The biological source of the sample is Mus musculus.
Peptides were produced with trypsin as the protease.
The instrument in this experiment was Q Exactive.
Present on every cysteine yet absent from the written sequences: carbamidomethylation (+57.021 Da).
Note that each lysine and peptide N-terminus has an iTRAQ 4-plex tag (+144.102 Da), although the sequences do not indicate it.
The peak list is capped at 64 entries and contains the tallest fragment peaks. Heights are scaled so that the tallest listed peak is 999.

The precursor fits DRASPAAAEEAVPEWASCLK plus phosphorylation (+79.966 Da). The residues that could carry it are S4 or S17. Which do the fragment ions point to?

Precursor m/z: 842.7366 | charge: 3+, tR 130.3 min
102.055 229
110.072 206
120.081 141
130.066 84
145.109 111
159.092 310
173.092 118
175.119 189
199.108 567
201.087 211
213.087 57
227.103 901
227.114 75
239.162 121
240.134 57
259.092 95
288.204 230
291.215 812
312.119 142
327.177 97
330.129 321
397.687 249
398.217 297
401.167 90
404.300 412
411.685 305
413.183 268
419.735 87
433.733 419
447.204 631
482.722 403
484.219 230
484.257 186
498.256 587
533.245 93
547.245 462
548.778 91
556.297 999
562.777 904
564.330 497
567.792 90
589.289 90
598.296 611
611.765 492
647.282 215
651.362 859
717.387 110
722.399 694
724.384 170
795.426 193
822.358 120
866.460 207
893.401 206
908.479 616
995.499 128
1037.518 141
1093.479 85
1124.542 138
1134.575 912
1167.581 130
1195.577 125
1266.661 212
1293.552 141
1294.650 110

Placement on S4 fits y4 at 651.362, y5 at 722.399 and y8 at 1134.575; placement on S17 does not. The modification is placed on S4, which gives DRAS(+79.97)PAAAEEAVPEWASCLK.

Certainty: 99%
Marked peaks:
* 102.055 = Imm-E
* 145.109 = intact tag
* 159.092 = Imm-W
* 173.092 = int. AE-28
* 199.108 = int. PE-28
* 201.087 = int. AE
* 227.103 = int. PE
* 240.134 = int. PAA
* 259.092 = int. EE
* 291.215 = y1
* 312.119 = int. AEE-18
* 327.177 = b5-98^2
* 330.129 = int. AEE
* 398.217 = b7-98^2
* 401.167 = int. AAEE
* 404.300 = y2
* 411.685 = b6^2
* 413.183 = int. PEW
* 433.733 = b8-98^2
* 447.204 = b7^2
* 482.722 = b8^2
* 484.219 = int. PEWA
* 498.256 = b9-98^2
* 547.245 = b9^2
* 556.297 = b4-98
* 562.777 = b10-98^2
* 564.330 = y3
* 567.792 = y8^2
* 598.296 = b11-98^2
* 611.765 = b10^2
* 647.282 = b11^2
* 651.362 = y4
* 722.399 = y5
* 724.384 = b6-98
* 795.426 = b7-98
* 822.358 = b6
* 866.460 = b8-98
* 893.401 = b7
* 908.479 = y6
* 995.499 = b9-98
* 1037.518 = y7
* 1093.479 = b9
* 1124.542 = b10-98
* 1134.575 = y8
* 1195.577 = b11-98
* 1293.552 = b11
* 1294.650 = b12-98